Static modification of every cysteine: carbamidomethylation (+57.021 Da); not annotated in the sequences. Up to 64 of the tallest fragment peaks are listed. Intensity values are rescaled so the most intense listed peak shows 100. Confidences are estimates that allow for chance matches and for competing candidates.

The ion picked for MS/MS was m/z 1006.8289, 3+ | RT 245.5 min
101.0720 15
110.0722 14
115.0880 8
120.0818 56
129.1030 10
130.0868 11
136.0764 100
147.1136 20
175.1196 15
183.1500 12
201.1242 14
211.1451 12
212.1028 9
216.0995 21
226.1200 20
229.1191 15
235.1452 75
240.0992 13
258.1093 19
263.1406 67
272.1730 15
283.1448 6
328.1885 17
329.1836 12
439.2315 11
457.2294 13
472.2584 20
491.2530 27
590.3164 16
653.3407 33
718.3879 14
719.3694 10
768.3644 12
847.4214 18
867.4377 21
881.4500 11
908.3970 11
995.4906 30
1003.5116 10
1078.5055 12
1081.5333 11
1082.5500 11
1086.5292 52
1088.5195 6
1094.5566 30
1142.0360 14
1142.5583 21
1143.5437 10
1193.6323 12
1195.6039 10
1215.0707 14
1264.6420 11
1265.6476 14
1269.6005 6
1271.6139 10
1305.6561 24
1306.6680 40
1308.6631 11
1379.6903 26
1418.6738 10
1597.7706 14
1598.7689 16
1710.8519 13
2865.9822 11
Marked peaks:
147.1136  y1+
472.2584  y4+
718.3879  y6+
881.4500  y7+
995.4906  y8+
1094.5566  y9+
1193.6323  y10+
1379.6903  y12+
1086.5292  y19++
1215.0707  y21++
263.1406  b2+
491.2530  b4+
590.3164  b5+
719.3694  b6+
847.4214  b7+
129.1030  y1-H2O+
130.0868  y1-NH3+
1142.0360  y20-NH3++
235.1452  a2+
201.1242  internal SL
226.1200  internal QP
229.1191  internal ID
240.0992  internal EQ-H2O
258.1093  internal EQ
328.1885  internal VID
457.2294  internal IDVE
101.0720  immonium Q
110.0722  immonium H
120.0818  immonium F
136.0764  immonium Y
Possible peptides:
1) YVIDVEQPFSCTSLDAVVNYFVSHTK (firm, 98%)
Elemental formula: C137H204N32O43S
Bond coverage: 13 of 25
Organism: Homo sapiens
Order not shown by the fragments: Y1-V2, I3-D4, P8-L14, D15-A16, F21-V22, S23-T25

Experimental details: The origin of the sample is Homo sapiens. The sample: material: cell line; clinical group: cervical cancer; strain: ME180. For digestion, trypsin was used. Fragmented by HCD.